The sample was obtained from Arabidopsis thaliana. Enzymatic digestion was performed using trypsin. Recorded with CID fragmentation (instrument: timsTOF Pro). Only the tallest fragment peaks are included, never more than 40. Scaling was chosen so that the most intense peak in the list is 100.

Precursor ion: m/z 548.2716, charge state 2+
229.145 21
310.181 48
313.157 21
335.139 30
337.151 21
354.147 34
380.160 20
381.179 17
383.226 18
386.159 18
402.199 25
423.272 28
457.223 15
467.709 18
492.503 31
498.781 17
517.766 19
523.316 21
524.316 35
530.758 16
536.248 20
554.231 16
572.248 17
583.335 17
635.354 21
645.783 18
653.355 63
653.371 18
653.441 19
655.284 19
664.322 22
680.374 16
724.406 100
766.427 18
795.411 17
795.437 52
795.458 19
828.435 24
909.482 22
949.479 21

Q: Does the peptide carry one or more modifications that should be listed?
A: Nope.

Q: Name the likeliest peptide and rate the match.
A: EGNAAETLYK
Confidence in the match: almost certain

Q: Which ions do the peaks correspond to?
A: y5 (653.36), y7 (795.44), y2 (310.18), y4 (524.32), b4-H2O (354.15), y8 (909.48), y9-NH3 (949.48), y5-H2O (635.35), b7-H2O (655.28), b6-H2O (554.23)

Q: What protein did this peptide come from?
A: Patellin-6 (PATL6, Q9SCU1), residues 266 to 275; the same sequence is also encoded elsewhere (other genes: 1).

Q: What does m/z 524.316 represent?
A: That's y4 at m/z 524.316, in other words the last 4 residues (TLYK), charge 1+.